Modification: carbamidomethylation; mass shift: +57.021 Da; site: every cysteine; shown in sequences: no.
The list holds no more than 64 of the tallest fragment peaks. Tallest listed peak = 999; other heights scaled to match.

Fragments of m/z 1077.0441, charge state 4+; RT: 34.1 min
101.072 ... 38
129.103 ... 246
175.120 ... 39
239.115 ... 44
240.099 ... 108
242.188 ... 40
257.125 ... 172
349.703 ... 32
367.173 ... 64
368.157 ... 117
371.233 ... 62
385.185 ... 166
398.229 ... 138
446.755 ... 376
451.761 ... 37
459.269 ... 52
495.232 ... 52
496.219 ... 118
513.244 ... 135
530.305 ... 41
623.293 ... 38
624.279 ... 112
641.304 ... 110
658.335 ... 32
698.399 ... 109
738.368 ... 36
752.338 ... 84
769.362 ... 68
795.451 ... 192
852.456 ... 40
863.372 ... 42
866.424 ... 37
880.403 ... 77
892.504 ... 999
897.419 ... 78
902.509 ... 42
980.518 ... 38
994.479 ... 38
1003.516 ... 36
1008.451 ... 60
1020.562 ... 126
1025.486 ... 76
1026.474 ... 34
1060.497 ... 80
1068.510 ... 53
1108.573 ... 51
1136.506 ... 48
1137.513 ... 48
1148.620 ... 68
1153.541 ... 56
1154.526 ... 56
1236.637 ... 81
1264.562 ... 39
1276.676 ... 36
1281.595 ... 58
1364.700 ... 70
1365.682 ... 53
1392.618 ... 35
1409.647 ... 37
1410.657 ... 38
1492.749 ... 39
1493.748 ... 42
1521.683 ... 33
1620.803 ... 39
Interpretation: [Acetyl]-SLKPQQQQQQQQQQQQQQQQQQQQQQQPPPAAANVR [highly likely]
Chemical formula: C176H286N64O63
Mass error: +7.7 ppm
Taxon: Homo sapiens
Observed mass: 4304.147 Da
Stretches of unproven order: S1-K3, P4-Q7, P30-A31, A33-V35
Assignments: 101.072 (imm Q); 175.120 (y1); 242.188 (LK internal); 257.125 (QQ internal); 349.703 (y7 2+); 371.233 (b3); 385.185 (QQQ internal); 398.229 (y8 2+); 446.755 (y9 2+); 459.269 (y4); 513.244 (QQQQ internal); 530.305 (y5); 698.399 (y7); 738.368 (b12-NH3 2+); 795.451 (y8); 852.456 (b7); 866.424 (b14-NH3 2+); 892.504 (y9); 980.518 (b8); 994.479 (b16-NH3 2+); 1020.562 (y10); 1108.573 (b9); 1148.620 (y11); 1236.637 (b10); 1276.676 (y12); 1364.700 (b11); 1492.749 (b12); 1493.748 (b12 iso1); 1620.803 (b13)

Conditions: The sample was sourced from Homo sapiens. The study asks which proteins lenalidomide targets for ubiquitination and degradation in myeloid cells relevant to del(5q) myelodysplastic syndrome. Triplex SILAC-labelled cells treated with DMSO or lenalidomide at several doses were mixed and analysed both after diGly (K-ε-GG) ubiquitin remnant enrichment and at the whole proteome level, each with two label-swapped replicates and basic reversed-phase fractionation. Recorded for this sample: extract: whole proteome; method: triplex SILAC (light/medium/heavy), basic reversed-phase fractionation, Q Exactive; silac mix: light DMSO, medium lenalidomide 1 uM, heavy lenalidomide 10 uM; fraction: 15. Fragment ions were generated by HCD.